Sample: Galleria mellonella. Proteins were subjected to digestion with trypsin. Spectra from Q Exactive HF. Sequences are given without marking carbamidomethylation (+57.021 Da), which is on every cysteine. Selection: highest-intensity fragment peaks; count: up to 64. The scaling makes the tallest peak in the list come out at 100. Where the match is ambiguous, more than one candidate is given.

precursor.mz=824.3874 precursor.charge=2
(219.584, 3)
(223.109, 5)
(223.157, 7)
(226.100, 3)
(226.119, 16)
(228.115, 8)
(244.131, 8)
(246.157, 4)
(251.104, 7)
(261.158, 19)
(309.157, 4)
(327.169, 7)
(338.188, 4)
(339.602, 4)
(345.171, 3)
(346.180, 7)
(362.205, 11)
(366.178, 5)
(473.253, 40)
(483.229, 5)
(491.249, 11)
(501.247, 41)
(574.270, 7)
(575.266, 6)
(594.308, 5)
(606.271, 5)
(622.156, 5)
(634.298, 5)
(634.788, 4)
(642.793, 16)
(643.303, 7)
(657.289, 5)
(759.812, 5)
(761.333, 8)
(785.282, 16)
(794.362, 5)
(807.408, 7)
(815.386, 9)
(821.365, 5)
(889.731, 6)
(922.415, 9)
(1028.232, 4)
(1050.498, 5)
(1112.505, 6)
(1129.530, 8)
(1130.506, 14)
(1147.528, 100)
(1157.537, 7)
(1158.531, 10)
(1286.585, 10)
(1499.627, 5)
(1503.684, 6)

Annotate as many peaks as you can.
261.158 is y2 +NK, 362.205 is y3 +T, 491.249 is y4 +E, 606.271 is y5 +D, 821.365 is y7 +TN, 922.415 is y8 +T, 1147.528 is y10 +PQ, 574.270 is y10^2, 642.793 is y11^2 +H, 251.104 is b2 +YS, 501.247 is b4 +IH, 1157.537 is b10, 1286.585 is b11 +E, 244.131 is y2-NH3, 1129.530 is y10-H2O, 1130.506 is y10-NH3, 346.180 is b3-H2O, 483.229 is b4-H2O, 634.788 is b11-H2O^2, 223.109 is a2, 473.253 is a4, 815.386 is precursor-H2O^2, 226.119 is int. PQ, 309.157 is int. PQT-H2O, 327.169 is int. PQT, 657.289 is int. PQTTND, 1158.531 is b10 M+1

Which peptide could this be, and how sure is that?
YSIHPQTTNDETNK (prob. 99%)

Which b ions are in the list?
b2, b4, b10 and b11.